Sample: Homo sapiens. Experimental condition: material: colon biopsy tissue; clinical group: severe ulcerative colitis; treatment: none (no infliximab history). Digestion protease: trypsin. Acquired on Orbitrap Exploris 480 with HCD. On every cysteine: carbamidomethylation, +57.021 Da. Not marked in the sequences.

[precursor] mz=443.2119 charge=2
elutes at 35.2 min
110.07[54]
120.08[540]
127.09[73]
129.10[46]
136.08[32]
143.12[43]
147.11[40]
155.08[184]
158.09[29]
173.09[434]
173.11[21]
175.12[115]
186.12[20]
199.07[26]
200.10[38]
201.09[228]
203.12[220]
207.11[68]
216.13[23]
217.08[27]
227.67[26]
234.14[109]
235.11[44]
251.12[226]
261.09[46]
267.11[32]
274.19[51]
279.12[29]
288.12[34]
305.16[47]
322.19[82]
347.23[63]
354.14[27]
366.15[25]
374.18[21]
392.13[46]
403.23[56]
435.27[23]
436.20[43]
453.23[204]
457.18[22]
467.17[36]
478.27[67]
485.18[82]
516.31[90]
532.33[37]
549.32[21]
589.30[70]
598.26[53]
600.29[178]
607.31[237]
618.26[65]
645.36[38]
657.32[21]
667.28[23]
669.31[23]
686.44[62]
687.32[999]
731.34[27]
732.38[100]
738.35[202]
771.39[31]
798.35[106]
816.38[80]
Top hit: FMEMLSK
Conf.: 99%
PTMs: none
Calculated monoisotopic mass: 884.4136 Da
Cleavages seen: 6 of 6
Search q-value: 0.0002
Protein match: AP-1 complex subunit beta-1 (AP1B1, Q10567)
Position in protein: 266-272
Protein's organism: Homo sapiens
Neutral mass: 884.409 Da
Ion assignments: {"120.08": "imm. F", "607.31": "y5", "251.12": "a2", "738.35": "y6", "234.14": "y2", "589.30": "y5-H2O", "478.27": "y4", "347.23": "y3", "129.10": "y1-H2O", "392.13": "internal MEM", "147.11": "y1", "279.12": "b2", "216.13": "y2-H2O"}
Probable co-eluting peptide: HESMISELEVR, 3+, precursor 443.89. Ions: y1 175.12, b2 267.11, y2 274.19, b3 354.14, y3 403.23, b4 485.18, y4 516.31, b5 598.26, y5 645.36